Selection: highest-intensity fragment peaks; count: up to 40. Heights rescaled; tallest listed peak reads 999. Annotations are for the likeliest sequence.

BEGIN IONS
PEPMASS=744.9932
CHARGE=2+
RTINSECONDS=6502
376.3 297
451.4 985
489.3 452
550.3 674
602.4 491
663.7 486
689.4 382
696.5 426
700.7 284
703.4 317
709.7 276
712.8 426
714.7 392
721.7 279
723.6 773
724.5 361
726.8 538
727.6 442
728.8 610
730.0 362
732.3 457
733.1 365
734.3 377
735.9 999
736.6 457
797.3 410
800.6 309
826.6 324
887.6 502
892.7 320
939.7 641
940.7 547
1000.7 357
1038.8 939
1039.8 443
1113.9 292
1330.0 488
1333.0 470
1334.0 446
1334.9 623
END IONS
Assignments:
y1 +K[TMTpro]	451.4
y2 +V	550.3
y3 +L	663.7
y4 +H	800.6
y5 +S	887.6
y6 +L	1000.7
y7 +I	1113.9
b1 +[TMTpro]-A	376.3
b2 +I	489.3
b3 +L	602.4
b4 +S	689.4
b5 +H	826.6
b6 +L	939.7
b7 +V	1038.8
precursor-H2O^2+	735.9
b7 13C	1039.8
Assignment: [TMTpro]-AILSHLVK[TMTpro] (prob. 99%)
Modified residues: a TMTpro tag on the N-terminus and a TMTpro tag on K8 | Molecular formula: C57[13C]14H123N13[15N]4O16 | Calculated mass: 1487.9685 Da | Precursor error: +2.3 ppm | Explained intensity: 45% | Backbone bonds with an ion: 7 of 7 | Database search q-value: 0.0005 | Residues the ladder does not order: none

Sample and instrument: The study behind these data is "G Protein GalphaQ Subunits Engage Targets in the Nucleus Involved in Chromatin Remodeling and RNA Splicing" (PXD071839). The sample material stems from Homo sapiens. Recorded for this sample: strain: HEK293A; material: cells; extract: streptavidin pulldown of biotinylated proteins; multiplexed conditions: Galphaq(Q209L)-TurboID, Galphaq(wild type)-TurboID, TurboID-CaaX control. Proteolysis was carried out with trypsin. Data were collected with CID fragmentation on Orbitrap Fusion. Expect fragment mass errors of up to 0.5 m/z.